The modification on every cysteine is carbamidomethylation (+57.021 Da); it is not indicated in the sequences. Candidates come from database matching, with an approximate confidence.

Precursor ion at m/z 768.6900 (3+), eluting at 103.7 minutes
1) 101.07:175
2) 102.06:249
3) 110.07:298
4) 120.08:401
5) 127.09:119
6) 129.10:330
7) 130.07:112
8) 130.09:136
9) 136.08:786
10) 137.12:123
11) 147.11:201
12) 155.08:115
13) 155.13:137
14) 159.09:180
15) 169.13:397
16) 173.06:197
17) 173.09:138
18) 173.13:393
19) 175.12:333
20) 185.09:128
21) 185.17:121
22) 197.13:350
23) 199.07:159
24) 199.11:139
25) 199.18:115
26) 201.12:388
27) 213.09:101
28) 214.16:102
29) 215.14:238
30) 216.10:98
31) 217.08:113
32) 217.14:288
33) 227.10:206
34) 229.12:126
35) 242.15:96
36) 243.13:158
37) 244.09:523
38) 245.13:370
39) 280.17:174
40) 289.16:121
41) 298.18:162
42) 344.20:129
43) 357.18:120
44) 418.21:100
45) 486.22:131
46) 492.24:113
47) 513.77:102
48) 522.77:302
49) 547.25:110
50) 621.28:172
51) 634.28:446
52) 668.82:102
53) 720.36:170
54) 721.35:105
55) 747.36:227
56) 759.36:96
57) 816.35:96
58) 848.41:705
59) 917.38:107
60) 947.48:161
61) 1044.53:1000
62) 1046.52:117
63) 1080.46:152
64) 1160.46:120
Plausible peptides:
1. DGALESQDTENVPVTLSEENR picked at isotope +1	more likely than not, 80%
2. DGALESQDTEN(+0.98)VPVTLSEENR	less likely, 10%
Either deamidation, or the instrument picked a heavier isotope.
From protein: ATP-binding cassette sub-family C member 4 (ABCC4, O15439) | Protein positions: 671-691 | Organism: Homo sapiens
Peak assignments for the leading candidate: 175.12: y1 +R, 289.16: y2 +N, 418.21: y3 +E, 547.25: y4 +E, 634.28: y5 +S, 747.36: y6 +L, 848.41: y7 +T, 947.48: y8 +V, 1044.53: y9 +P, 522.77: y9 2+, 173.06: b2 +DG, 244.09: b3 +A, 357.18: b4 +L, 486.22: b5 +E, 917.38: b9, 1160.46: b11 +EN, 513.77: y9-H2O 2+, 216.10: a3, 242.15: internal GAL, 280.17: internal PVT-H2O, 298.18: internal PVT, 101.07: immonium Q, 102.06: immonium E

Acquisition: The sample is from Homo sapiens. Sample details: material: prostate tissue, formalin-fixed paraffin-embedded; method: Super-SILAC spike-in standard, SAX fractionation, Q Exactive; extract: whole cell protein extract, FASP digest. Proteolysis was carried out with trypsin. Fragmented using HCD.